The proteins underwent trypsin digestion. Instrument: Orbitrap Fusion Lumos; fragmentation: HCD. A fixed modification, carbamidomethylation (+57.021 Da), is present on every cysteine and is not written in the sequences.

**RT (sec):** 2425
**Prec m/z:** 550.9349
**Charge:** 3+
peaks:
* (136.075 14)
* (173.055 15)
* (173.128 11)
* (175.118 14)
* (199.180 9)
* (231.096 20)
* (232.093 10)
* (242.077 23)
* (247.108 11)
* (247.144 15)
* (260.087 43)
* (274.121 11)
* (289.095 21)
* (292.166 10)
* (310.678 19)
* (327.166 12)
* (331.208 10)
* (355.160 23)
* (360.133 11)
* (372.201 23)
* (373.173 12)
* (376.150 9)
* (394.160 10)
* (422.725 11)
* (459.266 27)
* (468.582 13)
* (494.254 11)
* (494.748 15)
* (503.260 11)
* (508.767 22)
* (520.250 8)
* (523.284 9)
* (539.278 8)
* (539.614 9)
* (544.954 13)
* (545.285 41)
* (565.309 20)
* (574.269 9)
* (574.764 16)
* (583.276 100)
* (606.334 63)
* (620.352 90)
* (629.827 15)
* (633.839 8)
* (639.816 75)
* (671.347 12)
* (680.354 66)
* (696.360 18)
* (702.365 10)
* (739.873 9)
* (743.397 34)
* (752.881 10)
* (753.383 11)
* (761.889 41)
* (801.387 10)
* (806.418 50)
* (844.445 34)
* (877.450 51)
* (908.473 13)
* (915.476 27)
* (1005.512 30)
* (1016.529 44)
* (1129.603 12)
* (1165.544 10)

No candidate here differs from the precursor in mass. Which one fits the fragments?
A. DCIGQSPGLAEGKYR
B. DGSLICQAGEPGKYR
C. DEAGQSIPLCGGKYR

Option: B; peptide: DGSLICQAGEPGKYR. Ion types: b and y; matched: 2 for A, 15 for B and 1 for C.

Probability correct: 0.99
Assignments: Y immonium at 136.075, b2 at 173.055, y1 at 175.118, a3 at 232.093, b3-H2O at 242.077, b3 at 260.087, int. IC at 274.121, int. CQ at 289.095, y5++ at 310.678, b4-H2O at 355.160, int. CQA at 360.133, b4 at 373.173, y9-H2O++ at 494.254, y9-NH3++ at 494.748, y9++ at 503.260, y10-H2O++ at 574.269, y10-NH3++ at 574.764, y10++ at 583.276, y5 at 620.352, y11++ at 639.816, y12++ at 696.360, y13++ at 739.873, y7 at 806.418, y8 at 877.450, y9 at 1005.512, y10 at 1165.544
Probably mixed in: KYTEITATHFQGVR, 3+, precursor 550.96. Ions: b2 at 292.166, y3 at 331.208, y4 at 459.266, y5 at 606.334, y6 at 743.397, y7 at 844.445, b8 at 908.473, y8 at 915.476, y9 at 1016.529